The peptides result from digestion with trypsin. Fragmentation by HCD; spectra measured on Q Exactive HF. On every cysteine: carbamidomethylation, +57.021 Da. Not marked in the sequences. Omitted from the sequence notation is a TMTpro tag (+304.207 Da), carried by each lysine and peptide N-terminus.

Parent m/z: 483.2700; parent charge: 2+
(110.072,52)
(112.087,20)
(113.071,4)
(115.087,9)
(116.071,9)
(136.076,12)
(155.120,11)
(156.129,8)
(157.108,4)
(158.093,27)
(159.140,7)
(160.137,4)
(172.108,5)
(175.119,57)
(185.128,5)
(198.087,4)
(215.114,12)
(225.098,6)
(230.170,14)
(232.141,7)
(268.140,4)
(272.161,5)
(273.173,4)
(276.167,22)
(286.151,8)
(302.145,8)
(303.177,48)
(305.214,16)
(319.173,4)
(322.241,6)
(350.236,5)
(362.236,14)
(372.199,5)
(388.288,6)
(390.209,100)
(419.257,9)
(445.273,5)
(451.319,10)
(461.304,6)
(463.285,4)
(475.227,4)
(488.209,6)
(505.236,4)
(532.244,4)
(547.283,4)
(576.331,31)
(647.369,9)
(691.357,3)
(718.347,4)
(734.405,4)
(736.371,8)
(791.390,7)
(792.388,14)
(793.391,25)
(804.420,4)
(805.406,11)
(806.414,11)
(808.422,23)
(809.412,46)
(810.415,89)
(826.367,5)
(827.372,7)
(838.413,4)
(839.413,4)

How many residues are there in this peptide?
Number of residues: 7.

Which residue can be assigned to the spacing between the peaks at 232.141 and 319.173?
The separation is 87.032, consistent with serine (S) at residue mass 87.032.

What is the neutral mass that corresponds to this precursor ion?
964.525 Da, found by subtracting 1.00728 from the m/z and multiplying the difference by 2.

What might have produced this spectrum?
GVDASGR
Conf.: firm

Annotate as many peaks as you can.
- 390.209: y4
- 175.119: y1
- 576.331: b3
- 158.093: y1-17
- 112.087: imm(R-17)
- 305.214: tag ion
- 362.236: b1
- 215.114: y2-17
- 647.369: b4
- 302.145: y3-17
- 232.141: y2
- 461.304: b2
- 488.209: y5-17
- 372.199: y4-18
- 157.108: y1-18
- 319.173: y3
- 505.236: y5
- 734.405: b5

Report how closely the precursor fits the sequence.
A theoretical m/z of 483.2704 puts the error at -0.8 ppm.

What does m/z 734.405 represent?
Peak at m/z 734.405, assigned b5: the first 5 residues (GVDAS), charge 1+.

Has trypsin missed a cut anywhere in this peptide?
No site was missed.

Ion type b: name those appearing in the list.
b1, b2, b3, b4 and b5.